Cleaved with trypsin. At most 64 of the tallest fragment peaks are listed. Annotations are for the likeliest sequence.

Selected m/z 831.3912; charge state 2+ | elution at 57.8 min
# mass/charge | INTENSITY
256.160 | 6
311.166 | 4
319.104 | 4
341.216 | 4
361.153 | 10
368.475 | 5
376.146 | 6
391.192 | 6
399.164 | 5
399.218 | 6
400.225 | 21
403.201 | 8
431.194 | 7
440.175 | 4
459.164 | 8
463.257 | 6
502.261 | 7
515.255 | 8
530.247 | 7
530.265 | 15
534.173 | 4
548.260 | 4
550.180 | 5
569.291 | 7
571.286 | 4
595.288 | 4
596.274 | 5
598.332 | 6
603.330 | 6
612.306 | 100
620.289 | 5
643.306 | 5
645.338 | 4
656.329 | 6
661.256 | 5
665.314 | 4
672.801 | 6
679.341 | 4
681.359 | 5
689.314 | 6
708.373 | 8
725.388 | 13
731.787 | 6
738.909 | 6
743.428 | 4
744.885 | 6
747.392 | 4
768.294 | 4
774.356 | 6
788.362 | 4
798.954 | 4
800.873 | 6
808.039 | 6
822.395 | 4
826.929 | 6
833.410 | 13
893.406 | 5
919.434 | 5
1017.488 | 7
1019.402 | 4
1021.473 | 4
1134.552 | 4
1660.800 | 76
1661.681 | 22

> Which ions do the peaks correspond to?
400.225  y3
403.201  a4
431.194  b4
515.255  y4
530.265  b5
595.288  y5-NH3
612.306  y5
643.306  y11-NH3 2+
708.373  y6-NH3
725.388  y6
822.395  precursor-H2O 2+
1017.488  y8

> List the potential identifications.
1. LMDAVDEYIPDPQR | 0.99